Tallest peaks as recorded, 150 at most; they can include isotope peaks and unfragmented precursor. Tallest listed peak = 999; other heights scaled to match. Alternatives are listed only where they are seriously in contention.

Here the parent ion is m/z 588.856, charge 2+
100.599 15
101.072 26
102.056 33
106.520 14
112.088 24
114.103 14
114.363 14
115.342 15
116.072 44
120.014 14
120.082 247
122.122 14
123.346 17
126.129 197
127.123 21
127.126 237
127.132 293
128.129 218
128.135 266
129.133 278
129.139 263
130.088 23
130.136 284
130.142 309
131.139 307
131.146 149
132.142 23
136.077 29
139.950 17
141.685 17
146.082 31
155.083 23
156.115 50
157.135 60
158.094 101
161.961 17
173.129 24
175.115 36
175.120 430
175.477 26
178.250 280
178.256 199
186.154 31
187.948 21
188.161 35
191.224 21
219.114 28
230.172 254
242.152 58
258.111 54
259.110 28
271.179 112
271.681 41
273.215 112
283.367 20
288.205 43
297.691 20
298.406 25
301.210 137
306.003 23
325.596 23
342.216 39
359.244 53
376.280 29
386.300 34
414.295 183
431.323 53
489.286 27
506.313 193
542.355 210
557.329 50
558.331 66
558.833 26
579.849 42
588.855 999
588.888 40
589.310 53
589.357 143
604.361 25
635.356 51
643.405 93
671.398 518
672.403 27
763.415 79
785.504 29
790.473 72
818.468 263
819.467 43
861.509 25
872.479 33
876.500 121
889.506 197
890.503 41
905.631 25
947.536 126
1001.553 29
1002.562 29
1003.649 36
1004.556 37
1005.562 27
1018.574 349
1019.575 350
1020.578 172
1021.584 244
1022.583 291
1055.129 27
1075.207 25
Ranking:
#1 [TMT6plex]-ALQEFALR 0.99
Formula: C51[13C]4H90N13[15N]O14
Intensity explained: 70%
Bond coverage: 7 of 7
Species: Desulfitobacterium hafniense
Specificity: one end was not made by the enzyme
Order not fixed by the main ion series: none
Fragment assignments: immonium Q at 101.072, immonium E at 102.056, immonium R-NH3 at 112.088, immonium F at 120.082, reporter ion at 126.129, reporter ion at 127.123, reporter ion at 127.126, reporter ion at 127.132, reporter ion at 128.129, reporter ion at 128.135, reporter ion at 129.133, reporter ion at 129.139, reporter ion at 130.136, reporter ion at 130.142, reporter ion at 131.139, reporter ion at 131.146, reporter ion 13C at 132.142, y1-NH3 at 158.094, y1 at 175.120, int(FA) at 219.114, whole tag at 230.172, int(LQ) at 242.152, int(QE) at 258.111, y2-NH3 at 271.179, a1 at 273.215, y2 at 288.205, b1 at 301.210, y3-NH3 at 342.216, y3 at 359.244, a2 at 386.300, b2 at 414.295, y4-NH3 at 489.286, y4 at 506.313, b3 at 542.355, precursor-H2O²⁺ at 579.849, precursor²⁺ at 588.855, precursor²⁺ 13C at 589.357, y5 at 635.356, a4 at 643.405, b4 at 671.398, b4 13C at 672.403, y6 at 763.415, a5 at 790.473, b5 at 818.468, b5 13C at 819.467, a6 at 861.509, b6-NH3 at 872.479, y7 at 876.500, b6 at 889.506, b6 13C at 890.503

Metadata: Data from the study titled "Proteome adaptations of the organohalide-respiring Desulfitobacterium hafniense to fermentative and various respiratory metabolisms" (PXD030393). Sampled organism(s): Desulfitobacterium hafniense DCB-2. Sample conditions: strain: DCB-2; material: cells; extract: OFF-Gel peptide fraction; fraction: 08. The digest was prepared with trypsin. Instrument = Orbitrap Fusion Lumos; fragmentation = HCD.